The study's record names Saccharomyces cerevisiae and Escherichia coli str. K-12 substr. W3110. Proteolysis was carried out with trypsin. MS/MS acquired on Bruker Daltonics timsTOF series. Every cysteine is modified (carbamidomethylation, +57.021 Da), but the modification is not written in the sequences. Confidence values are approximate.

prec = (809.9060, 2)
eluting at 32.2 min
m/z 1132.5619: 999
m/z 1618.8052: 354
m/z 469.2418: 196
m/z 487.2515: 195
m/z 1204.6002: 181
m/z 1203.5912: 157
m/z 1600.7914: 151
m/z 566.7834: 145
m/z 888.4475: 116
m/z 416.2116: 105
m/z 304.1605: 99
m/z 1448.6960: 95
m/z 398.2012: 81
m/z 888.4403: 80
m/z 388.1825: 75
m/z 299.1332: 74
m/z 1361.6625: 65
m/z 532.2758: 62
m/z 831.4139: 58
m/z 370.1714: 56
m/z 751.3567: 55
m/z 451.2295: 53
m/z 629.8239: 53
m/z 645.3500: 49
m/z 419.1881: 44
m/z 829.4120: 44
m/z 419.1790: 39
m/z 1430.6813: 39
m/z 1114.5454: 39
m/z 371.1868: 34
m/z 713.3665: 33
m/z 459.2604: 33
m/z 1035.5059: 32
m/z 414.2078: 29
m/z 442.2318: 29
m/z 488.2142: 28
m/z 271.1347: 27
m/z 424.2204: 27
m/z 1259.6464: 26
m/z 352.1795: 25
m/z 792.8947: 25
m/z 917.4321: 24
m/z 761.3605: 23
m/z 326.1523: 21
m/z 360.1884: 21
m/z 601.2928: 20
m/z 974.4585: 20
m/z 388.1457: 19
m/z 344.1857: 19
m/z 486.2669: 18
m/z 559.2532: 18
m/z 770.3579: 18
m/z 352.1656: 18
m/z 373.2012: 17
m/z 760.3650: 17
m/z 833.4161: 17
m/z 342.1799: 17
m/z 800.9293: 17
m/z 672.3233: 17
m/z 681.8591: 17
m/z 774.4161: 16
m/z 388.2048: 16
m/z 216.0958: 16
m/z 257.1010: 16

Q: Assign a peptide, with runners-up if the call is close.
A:
1) VASGTAPFGGEIIDER | almost certain, 99%

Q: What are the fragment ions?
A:
- y10, 1132.5619
- precursor, 1618.8052
- b6-18, 469.2418
- b6, 487.2515
- y11 isotope, 1204.6002
- y11, 1203.5912
- y10(2+), 566.7834
- b5, 416.2116
- y2, 304.1605
- y14, 1448.6960
- b5-18, 398.2012
- y8, 888.4403
- y13, 1361.6625
- y4, 532.2758
- y7, 831.4139
- y15-18(2+), 751.3567
- y5, 645.3500
- y3, 419.1881
- y14-18, 1430.6813
- y10-18, 1114.5454
- b8-18, 713.3665
- y9, 1035.5059
- internal-PFGGE, 488.2142
- internal-PFGGEI, 601.2928
- b11, 974.4585
- y15(2+), 760.3650
- y13-18(2+), 672.3233
- internal-ASG, 216.0958

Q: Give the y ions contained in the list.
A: y2, y3, y4, y5, y7, y8, y9, y10, y11, y13, y14 and y15.